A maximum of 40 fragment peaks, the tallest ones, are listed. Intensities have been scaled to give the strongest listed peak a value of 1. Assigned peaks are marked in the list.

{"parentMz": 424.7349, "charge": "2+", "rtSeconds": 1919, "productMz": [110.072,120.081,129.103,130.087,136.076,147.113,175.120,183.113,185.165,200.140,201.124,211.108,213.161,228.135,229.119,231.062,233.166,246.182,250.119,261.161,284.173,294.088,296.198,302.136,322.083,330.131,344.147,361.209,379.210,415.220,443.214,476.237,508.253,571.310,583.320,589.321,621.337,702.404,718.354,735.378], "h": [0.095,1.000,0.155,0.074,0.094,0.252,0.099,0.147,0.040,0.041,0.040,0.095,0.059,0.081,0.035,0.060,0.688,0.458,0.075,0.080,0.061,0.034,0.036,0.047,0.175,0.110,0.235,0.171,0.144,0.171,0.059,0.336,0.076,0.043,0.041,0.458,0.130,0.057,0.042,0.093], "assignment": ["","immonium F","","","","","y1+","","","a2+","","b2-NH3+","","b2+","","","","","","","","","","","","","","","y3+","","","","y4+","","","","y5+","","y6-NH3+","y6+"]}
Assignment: LNLEGFR - 0.99
Mods: none
Formula: C38H61N11O11
Error: +0.1 ppm
Matched intensity: 29%
Backbone bonds with an ion: 5 of 6
Precursor neutral mass: 847.455 Da
Order taken from the database: G5-F6

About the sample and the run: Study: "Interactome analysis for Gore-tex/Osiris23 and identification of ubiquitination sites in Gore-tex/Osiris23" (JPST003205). Sample origin: Drosophila melanogaster. Sample conditions: strain: Schneider 2 (S2) cells; material: cultured cells; medium: Sf-900II serum-free medium. The sample was digested using trypsin.